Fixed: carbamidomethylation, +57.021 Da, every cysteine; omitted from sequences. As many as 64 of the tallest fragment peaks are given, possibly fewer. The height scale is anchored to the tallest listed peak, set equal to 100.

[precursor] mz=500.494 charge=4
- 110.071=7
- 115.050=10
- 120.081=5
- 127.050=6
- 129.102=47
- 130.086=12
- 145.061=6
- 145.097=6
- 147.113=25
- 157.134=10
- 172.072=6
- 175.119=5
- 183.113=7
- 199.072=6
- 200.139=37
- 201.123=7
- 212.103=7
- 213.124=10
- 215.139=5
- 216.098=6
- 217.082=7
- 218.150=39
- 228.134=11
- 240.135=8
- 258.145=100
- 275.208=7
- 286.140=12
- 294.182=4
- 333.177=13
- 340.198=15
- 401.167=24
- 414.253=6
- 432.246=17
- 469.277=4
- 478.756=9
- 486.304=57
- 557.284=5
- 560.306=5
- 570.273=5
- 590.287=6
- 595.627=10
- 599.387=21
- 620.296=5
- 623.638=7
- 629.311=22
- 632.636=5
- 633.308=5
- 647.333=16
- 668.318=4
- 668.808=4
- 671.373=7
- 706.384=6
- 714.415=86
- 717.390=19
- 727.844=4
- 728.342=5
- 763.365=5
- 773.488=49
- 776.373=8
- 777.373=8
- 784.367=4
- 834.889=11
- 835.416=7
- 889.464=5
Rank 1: [Acetyl]-ATDEEHKKEIESQVDAK (confidence 99%)
Modifications: acetylation on the N-terminus
Matched intensity: 34%
Backbone bonds with an ion: 12 of 16
Measured neutral mass: 1997.947 Da
Order not fixed by the main ion series: H6-E9
Fragment ions:
110.07: imm H
129.10: y1-18
130.09: y1-17
147.11: y1
200.14: y2-18
201.12: y2-17
218.15: y2
286.14: int. VDA
333.18: y3
432.25: y4
557.28: y14^3+
560.31: y5
595.63: y15^3+
629.31: y16^3+
647.33: y6
706.38: y12^2+
776.37: y7
784.37: b13^2+
835.42: y14^2+
889.46: y8

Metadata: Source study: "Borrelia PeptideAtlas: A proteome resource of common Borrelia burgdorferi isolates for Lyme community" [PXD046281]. Origin (species): Borreliella burgdorferi. Experimental condition: run type: fraction series; strain: B31-5A4; extract: total proteome, high pH reversed-phase fractionation; fraction: fraction 7.